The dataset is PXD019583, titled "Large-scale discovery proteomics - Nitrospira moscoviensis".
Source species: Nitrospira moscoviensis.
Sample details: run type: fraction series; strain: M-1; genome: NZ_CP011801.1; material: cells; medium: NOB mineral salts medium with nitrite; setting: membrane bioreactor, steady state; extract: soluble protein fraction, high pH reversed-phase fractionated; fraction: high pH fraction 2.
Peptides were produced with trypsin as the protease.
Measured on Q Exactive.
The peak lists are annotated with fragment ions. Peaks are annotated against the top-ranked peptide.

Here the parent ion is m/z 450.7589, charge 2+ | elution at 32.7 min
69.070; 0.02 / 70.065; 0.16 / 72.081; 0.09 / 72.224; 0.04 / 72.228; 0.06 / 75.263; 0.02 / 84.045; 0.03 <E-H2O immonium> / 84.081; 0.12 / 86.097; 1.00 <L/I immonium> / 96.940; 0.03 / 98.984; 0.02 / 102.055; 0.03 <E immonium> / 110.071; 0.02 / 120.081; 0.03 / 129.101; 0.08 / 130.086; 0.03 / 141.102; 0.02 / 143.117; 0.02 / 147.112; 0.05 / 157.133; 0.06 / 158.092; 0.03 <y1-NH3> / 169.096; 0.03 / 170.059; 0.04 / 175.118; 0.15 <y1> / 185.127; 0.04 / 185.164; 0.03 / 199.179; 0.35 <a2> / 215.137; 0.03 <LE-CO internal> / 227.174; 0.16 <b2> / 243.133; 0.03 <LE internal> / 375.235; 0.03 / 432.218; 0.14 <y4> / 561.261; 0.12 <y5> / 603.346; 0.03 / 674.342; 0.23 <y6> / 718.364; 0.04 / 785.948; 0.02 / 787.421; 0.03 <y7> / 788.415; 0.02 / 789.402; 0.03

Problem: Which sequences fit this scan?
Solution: LLLEGAER - 0.99
Probably co-isolated: IADLDVTR, 2+, precursor 451.75. Ions: b2 185.127, y3 375.235, y5 603.346, y6 718.364, y7 789.402